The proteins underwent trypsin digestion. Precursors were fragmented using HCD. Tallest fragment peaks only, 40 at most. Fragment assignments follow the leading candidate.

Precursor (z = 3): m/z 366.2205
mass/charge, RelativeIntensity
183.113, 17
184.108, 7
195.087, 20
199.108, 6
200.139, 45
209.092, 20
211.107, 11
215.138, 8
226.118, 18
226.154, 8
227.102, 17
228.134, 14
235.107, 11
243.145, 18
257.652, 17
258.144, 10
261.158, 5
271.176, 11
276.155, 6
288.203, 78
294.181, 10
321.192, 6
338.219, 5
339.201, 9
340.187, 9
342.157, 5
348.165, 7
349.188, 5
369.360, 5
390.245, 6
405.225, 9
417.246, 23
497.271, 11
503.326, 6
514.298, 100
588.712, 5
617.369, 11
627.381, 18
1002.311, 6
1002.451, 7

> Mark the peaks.
ion	m/z
internal PE-28	199.108
a2	200.139
internal PE-18	209.092
b2-17	211.107
internal PE	227.102
b2	228.134
internal NK	243.145
y4^2+	257.652
y2-17	271.176
y2	288.203
internal IPE	340.187
b7^2+	405.225
y3	417.246
y4-17	497.271
y4	514.298
y5	627.381

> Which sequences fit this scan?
{"NINKIPELR": "very strong"}

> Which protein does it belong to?
Protein translocase subunit SecY (secY, Q8KAJ1), residues 9 to 17.

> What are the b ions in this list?
b2 and b7.